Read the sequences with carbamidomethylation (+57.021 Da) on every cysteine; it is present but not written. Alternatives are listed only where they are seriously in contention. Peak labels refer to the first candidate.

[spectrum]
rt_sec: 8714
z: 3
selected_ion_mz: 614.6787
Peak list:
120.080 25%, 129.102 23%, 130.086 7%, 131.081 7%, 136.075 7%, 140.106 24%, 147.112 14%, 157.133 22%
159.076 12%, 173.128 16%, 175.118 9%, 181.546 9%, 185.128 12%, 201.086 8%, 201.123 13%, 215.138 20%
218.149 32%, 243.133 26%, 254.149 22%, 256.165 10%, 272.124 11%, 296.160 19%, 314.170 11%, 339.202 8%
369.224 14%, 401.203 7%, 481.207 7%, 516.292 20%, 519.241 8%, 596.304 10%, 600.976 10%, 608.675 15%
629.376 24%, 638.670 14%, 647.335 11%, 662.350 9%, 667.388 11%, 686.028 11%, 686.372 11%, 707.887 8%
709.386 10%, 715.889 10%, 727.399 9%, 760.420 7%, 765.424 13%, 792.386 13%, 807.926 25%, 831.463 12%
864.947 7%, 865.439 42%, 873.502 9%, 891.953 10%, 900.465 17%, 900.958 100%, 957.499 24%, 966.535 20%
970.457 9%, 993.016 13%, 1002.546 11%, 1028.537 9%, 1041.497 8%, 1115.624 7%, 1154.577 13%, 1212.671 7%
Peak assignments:
147.112  y1
873.502  y7
1002.546  y8
1115.624  y9
715.889  y12++
765.424  y13++
727.399  b6
129.102  y1-H2O
130.086  y1-NH3
296.160  b2-NH3
596.304  b5-H2O
709.386  b6-H2O
608.675  parent-H2O+++
Candidates:
1. QK(prop)VDSLLENLEKIEK - 40%
2. something unlisted - 60%
Observed mass: 1841.014 Da

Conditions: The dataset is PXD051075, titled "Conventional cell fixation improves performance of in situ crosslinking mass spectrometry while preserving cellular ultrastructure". Species in the dataset: Escherichia coli and Homo sapiens. Recorded for this sample: strain: A549; material: cells; treatment: 4% formaldehyde fixation; dose: 1 mM labeling reagent; time: 30 min labeling; medium: Ham's F-12K with 10% FBS. Digestion of the proteins employed trypsin. Recorded with HCD fragmentation (instrument: Orbitrap Eclipse).